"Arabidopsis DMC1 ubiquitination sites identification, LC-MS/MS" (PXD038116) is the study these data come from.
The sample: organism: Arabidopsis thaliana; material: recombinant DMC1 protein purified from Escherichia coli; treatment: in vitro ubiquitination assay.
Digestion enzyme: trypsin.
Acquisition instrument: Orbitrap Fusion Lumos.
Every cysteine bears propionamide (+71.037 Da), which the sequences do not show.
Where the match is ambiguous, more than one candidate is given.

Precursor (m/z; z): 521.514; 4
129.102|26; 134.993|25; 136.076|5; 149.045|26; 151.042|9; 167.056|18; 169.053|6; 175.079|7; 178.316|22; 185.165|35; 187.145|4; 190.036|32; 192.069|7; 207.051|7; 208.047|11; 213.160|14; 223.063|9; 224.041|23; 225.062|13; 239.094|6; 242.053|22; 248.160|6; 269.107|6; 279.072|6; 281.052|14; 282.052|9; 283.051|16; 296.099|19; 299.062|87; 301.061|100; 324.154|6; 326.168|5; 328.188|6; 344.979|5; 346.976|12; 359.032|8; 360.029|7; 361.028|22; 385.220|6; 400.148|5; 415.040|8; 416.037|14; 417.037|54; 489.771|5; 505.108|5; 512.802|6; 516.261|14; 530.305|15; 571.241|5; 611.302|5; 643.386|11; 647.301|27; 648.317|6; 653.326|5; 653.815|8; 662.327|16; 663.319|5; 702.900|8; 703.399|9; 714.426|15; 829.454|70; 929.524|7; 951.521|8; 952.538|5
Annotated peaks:
ion	m/z
y1-H2O	129.102
y2	248.160
y5²⁺	324.154
y3	385.220
b9²⁺	489.771
y4	516.261
y5	647.301
b12-H2O²⁺	653.326
b12-NH3²⁺	653.815
b12²⁺	662.327
Candidate: KLQEAGIHTCNGLMMHTK
ID confidence: probable
Alternatives: n/a
Calculated monoisotopic mass: 2082.0173 Da | Intensity explained: 12% | Residues the ladder does not order: K1-T9, C10-G12, T17-K18
Probable second peptide in the scan: LVDAINQLR, 2+, precursor 521.31. Ions: b2 213.160, b3 328.188, y4 530.305, y5 643.386, y6 714.426, y7 829.454